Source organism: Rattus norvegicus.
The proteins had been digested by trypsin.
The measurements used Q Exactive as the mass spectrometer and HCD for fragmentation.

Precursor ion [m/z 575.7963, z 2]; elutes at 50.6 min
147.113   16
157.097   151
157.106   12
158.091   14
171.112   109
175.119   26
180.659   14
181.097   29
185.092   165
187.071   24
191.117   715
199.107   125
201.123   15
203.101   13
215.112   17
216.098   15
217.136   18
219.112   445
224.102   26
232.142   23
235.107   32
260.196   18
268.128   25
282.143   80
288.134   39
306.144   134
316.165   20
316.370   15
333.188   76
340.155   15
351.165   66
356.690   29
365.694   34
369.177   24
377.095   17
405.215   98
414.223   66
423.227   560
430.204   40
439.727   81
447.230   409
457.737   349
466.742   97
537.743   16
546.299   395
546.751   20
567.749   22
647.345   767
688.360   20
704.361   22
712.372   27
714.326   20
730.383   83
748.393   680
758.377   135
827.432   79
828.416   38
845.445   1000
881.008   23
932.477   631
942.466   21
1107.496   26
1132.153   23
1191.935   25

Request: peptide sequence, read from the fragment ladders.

The uncharged mass of the precursor at m/z 575.7963 (2+) is 1149.578 Da.

y ladder, starting at 19.018 for water plus a proton, read from the C-terminus:
y1 175.119: +156.101 = R
y2 232.142: +57.023 = G
y3 333.188: +101.046 = T
y4 447.230: +114.042 = N
y5 546.299: +99.069 = V
y6 647.345: +101.046 = T
y7 748.393: +101.048 = T
y8 845.445: +97.052 = P
y9 932.477: +87.032 = S
The gap from the last y ion to the whole peptide (MH+) is 218.11, which corresponds to a gap that fits A + F (order open)

b-ion series, N-terminus onward, starting at 1.007 (a proton):
b2 219.112: +218.105 = a gap that fits A + F (order open)
b3 306.144: +87.032 = S
b? 704.361: +398.217 = a gap, left open

Together the steps give [218.105]SPTTVNTGR, with each open stretch written as its mass.

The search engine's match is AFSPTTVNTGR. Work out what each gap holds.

218.105 Da is AF, whose residues add up to 218.106.
Whole peptide: calculated 1149.578 Da, measured 1149.578.

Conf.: very strong
Labelled peaks:
157.097: int. SP-CO
157.106: y1-H2O
158.091: y1-NH3
171.112: int. PT-CO
175.119: y1
181.097: int. PT-H2O
185.092: int. SP
191.117: a2
199.107: int. PT
201.123: int. TV
203.101: int. TT
215.112: y2-NH3
216.098: int. NT
219.112: b2
232.142: y2
235.107: int. FS
288.134: b3-H2O
306.144: b3
316.165: y3-NH3
333.188: y3
365.694: y7-H2O^2
414.223: y8-H2O^2
423.227: y8^2
430.204: y4-NH3
447.230: y4
457.737: y9-H2O^2
466.742: y9^2
546.299: y5
647.345: y6
704.361: b7
730.383: y7-H2O
748.393: y7
827.432: y8-H2O
828.416: y8-NH3
845.445: y8
932.477: y9